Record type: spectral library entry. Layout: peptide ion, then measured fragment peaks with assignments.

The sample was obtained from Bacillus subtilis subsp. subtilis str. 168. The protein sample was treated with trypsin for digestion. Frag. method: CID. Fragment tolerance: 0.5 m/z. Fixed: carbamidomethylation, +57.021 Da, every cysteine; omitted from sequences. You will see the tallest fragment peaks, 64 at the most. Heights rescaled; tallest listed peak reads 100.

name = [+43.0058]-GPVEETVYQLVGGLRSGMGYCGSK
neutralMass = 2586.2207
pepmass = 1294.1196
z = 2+
mass/charge      Height         ion
     455.23           1
     621.41           2
     638.27           2
     720.54           4
     737.40           3      b7-H2O
     917.14           1
     946.56           3          y9
    1017.38           4       y19^2
    1081.66           3       y20^2
    1082.27           2
    1102.61           3         y10
    1116.76           1
    1137.52           2
    1143.64           1
    1146.45           2
    1159.75           1
    1160.75           2
    1215.69           1         y11
    1241.30           1
    1241.95           1
    1244.47           5       y23^2
    1254.91           2
    1264.08          10
    1264.76           2
    1272.98         100         y12
    1273.93           5 y12 isotope
    1277.03           6
    1277.70           2
    1311.81           1
    1312.76           1
    1329.67          13         y13
    1330.68           8 y13 isotope
    1428.79           6         y14
    1429.85           1 y14 isotope
    1541.83           2
    1542.93           3
    1600.01           1
    1625.16           1
    1625.99           2
    1643.20           2
    1653.07           1
    1669.81           3         y16
    1671.00           3 y16 isotope
    1832.93           6         y17
    1833.92           5 y17 isotope
    1834.96           1
    1900.93           2
    1917.91           1
END
Certainty: fairly high, 85%

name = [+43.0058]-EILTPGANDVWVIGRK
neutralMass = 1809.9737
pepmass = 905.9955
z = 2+
mass/charge      Height         ion
     286.08           6          b2
     328.35           5
     360.28           6          y3
     399.16          11          b3
     455.14           6
     473.36           7          y4
     500.27          12          b4
     572.50           8          y5
     573.53           4
     656.57          77       y12^2
     657.44           7
     698.47           4
     707.08          26       y13^2
     712.45           4
     758.52           9          y6
     759.65           4  y6 isotope
     763.66          16       y14^2
     791.45           4
     811.09           6
     811.88           5
     820.24          30       y15^2
     833.45           5
     839.55           4
     857.62          21          y7
     858.59           7  y7 isotope
     863.70           6
     866.88           5
     871.41           4
     874.30           6
     875.41          14
     876.10          13
     877.44           5
     879.52           5
     884.76          78
     885.57           8
     886.65           4
     888.75          18
     889.57           8
     891.69           8
     892.53          31
     897.53          14
     898.15           4
     969.63           4
     972.77           4
     991.45           4
    1065.75           3
    1086.76           6          y9
    1087.81           4  y9 isotope
    1157.81           5         y10
    1183.75           4
    1194.68           7
    1214.79           9         y11
    1215.77           4 y11 isotope
    1251.41           6
    1252.40           4
    1286.82           4
    1294.91           4
    1311.79         100         y12
    1312.82          69 y12 isotope
    1313.80           3
    1412.83          14         y13
    1413.92          12 y13 isotope
    1551.84           4
    1664.99           3         b15
END
Certainty: fairly high, 85%

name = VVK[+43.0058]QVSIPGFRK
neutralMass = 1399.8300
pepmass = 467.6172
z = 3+
mass/charge      Height         ion
     171.11           4          a2
     199.13           5          b2
     213.08           9
     296.16           6
     302.58          32
     303.22           6          y2
     333.57           6
     342.70           2
     353.21           2
     359.31           2        y6^2
     361.30           9
     362.62           2
     370.07           4
     390.40           2
     396.20           4
     401.57           7
     402.85           4        y7^2
     410.28           4
     419.54           2
     424.27          10
     428.99           5
     434.59           3
     439.20           2
     445.08           6
     445.87          10
     449.23          22
     450.22          31          y3
     451.23           6  y3 isotope
     453.24         100
     454.14           3
     456.16           5
     458.38          29
     459.28           4
     476.23           2        b9^2
     484.28           2
     507.40           6
     511.15           2
     516.43          11        y9^2
     569.36           2
     580.47           8
     585.59           2
     593.51          24
     597.36           2          b5
     599.38           2
     602.00          43       y10^2
     604.35          37          y5
     605.32           9  y5 isotope
     624.34           3
     641.50           2
     642.79           5
     643.41           4
     651.56          10       y11^2
     666.40          13      b6-H2O
     667.40           5
     684.32           6          b6
     706.44           3
     720.86           3
     721.49          28
     722.47          10
     729.56           3
     730.45           2
     754.48           2
     779.42           5
     819.40           2
END
Certainty: fairly high, 90%

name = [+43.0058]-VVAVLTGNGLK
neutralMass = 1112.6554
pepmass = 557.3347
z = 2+
mass/charge      Height         ion
     242.13          12          b2
     306.29           5
     313.18          37          b3
     317.31           8          y3
     411.38           6
     412.33          41          b4
     426.35           6
     429.25           3
     431.37          15          y4
     469.94           5
     471.35           9      y5-NH3
     479.40           5
     486.46           8       y10^2
     488.40          80          y5
     504.40           4
     510.24           4
     512.55           4
     513.47           4
     514.41          29
     521.35           5
     524.38           7
     525.38          35          b5
     526.40           5  b5 isotope
     529.30           9
     535.25           6
     536.11          21
     537.42           4
     539.48          28
     540.42          13
     542.62           9
     545.32           6
     546.22          16
     548.45         100 precursor-H2O^2
     549.39           3
     572.50           7
     589.37          46          y6
     608.49          11      b6-H2O
     625.61           9
     626.51          49          b6
     628.62           3
     664.31           5
     665.32          25
     670.61           4
     684.23           4
     685.47          10      y7-NH3
     692.00           4
     693.42           3
     699.31           5
     700.33           6
     702.51          63          y7
     714.94           4
     729.61           4
     748.31           4
     749.45           7
     756.59           5
     757.48           3
     772.34           4
     801.55          23          y8
     854.66           6
     855.63           4
     872.13           4
     872.78          16          y9
     967.69          14         b10
     971.81           4         y10
END
Certainty: fairly high, 90%